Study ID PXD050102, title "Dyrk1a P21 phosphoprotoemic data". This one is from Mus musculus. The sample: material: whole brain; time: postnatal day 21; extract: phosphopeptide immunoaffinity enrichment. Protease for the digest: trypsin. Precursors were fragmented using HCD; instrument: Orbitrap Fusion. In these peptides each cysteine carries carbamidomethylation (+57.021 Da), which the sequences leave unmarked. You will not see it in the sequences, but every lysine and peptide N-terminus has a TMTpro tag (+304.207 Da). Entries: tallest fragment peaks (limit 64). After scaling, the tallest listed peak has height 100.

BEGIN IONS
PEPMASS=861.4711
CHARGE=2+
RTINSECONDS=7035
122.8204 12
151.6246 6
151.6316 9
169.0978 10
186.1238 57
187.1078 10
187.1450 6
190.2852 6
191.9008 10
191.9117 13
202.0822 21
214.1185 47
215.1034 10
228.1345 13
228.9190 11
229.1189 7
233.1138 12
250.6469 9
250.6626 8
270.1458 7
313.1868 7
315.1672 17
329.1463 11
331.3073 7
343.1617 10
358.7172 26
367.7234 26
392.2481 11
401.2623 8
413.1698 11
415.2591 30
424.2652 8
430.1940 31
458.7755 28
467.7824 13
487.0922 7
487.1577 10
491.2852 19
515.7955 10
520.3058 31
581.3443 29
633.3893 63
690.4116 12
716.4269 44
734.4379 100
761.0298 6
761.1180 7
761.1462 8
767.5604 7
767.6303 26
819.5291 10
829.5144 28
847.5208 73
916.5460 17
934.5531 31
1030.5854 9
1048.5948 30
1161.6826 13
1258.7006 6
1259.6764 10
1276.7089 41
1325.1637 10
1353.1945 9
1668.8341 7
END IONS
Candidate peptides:
1. SQLTISNLDVNVD, probability 0.99
Mods: only the fixed ones
Chemical formula: C67[13C]7H125N17[15N]2O27
Precursor error: +6.3 ppm
Matched intensity: 66%
Cleavages seen: 10 of 12
Protein: Basigin (Bsg, P18572)
Protein positions: 287-299
Protein's organism: Mus musculus
Precursor neutral mass: 1720.928 Da
Residues whose order the peaks leave open: V10-N11, V12-D13
Annotated peaks: 186.1238 is int(VN-CO), 202.0822 is int(SN), 214.1185 is int(VN), 215.1034 is y2-H2O+, 228.1345 is int(NL), 229.1189 is int(LD), 233.1138 is y2+, 313.1868 is int(VNV), 315.1672 is int(ISN), 329.1463 is y3-H2O+, 343.1617 is int(NLD), 392.2481 is b1+, 415.2591 is int(LTIS), 430.1940 is int(SNLD), 520.3058 is b2+, 633.3893 is b3+, 716.4269 is b4-H2O+, 734.4379 is b4+, 819.5291 is a5+, 829.5144 is b5-H2O+, 847.5208 is b5+, 916.5460 is b6-H2O+, 934.5531 is b6+, 1030.5854 is b7-H2O+, 1048.5948 is b7+, 1161.6826 is b8+, 1258.7006 is b9-H2O+, 1259.6764 is b9-NH3+, 1276.7089 is b9+